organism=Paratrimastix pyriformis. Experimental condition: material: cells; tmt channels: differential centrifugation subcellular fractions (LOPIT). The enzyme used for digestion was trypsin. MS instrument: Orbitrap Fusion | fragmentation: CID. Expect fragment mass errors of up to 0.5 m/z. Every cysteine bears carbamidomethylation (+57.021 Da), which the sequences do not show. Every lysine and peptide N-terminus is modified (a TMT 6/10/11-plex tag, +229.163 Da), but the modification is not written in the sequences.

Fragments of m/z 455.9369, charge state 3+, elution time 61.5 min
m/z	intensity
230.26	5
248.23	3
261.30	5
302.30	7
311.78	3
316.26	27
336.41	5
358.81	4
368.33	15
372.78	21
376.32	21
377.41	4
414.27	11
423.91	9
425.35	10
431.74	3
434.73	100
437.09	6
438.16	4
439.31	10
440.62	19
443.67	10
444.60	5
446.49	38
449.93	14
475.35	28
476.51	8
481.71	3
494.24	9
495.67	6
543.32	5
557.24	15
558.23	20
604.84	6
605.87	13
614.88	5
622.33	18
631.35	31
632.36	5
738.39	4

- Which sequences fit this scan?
  1. TYHLM[Oxidation]VK	95%

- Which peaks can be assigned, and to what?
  {"y3 2+": 311.78, "b3 2+": 316.26, "y4 2+": 368.33, "b4 2+": 372.78, "y1": 376.32, "y1 13C": 377.41, "b5 2+": 446.49, "prec-H2O 3+": 449.93, "y2": 475.35, "y2 13C": 476.51, "b2": 494.24, "b6 2+": 495.67, "y3": 622.33, "b3": 631.35, "b3 13C": 632.36}